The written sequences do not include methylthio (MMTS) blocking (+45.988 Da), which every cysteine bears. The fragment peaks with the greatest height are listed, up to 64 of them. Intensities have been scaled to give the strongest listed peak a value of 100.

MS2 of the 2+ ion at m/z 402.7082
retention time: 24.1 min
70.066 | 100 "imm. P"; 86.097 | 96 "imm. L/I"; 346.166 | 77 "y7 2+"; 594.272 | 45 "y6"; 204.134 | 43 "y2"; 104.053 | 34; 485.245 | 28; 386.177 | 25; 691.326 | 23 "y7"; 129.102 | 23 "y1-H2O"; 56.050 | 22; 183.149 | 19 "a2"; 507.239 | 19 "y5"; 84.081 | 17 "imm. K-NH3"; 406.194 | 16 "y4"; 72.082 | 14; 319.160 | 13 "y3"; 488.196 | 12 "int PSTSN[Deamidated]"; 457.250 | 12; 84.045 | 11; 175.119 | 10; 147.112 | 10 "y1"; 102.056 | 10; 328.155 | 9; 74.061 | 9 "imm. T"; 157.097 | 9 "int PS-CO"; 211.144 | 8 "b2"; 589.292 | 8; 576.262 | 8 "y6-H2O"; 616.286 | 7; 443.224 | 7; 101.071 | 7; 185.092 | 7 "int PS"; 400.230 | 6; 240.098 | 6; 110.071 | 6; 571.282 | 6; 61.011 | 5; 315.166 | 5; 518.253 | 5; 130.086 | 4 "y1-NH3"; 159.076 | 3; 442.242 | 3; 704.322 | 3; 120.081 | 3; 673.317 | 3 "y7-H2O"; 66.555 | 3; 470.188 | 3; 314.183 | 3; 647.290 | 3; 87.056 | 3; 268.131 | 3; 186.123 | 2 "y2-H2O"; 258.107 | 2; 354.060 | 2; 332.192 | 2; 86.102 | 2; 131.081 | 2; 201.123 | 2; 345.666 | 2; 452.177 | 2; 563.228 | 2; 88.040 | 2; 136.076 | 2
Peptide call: LPSTSN[Deamidated]GK (prob. 99%)
Modifications: deamidation on N6
Matched intensity: 65%
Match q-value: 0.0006
Protein: Actin-related protein 2 (ARP2, P32381)
Location: 98-105
Organism: Saccharomyces cerevisiae
Measured neutral mass: 803.402 Da

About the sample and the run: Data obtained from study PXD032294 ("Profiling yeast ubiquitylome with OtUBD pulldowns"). Sampled organism(s): Saccharomyces cerevisiae. The protease used was trypsin. Instrument | Q Exactive.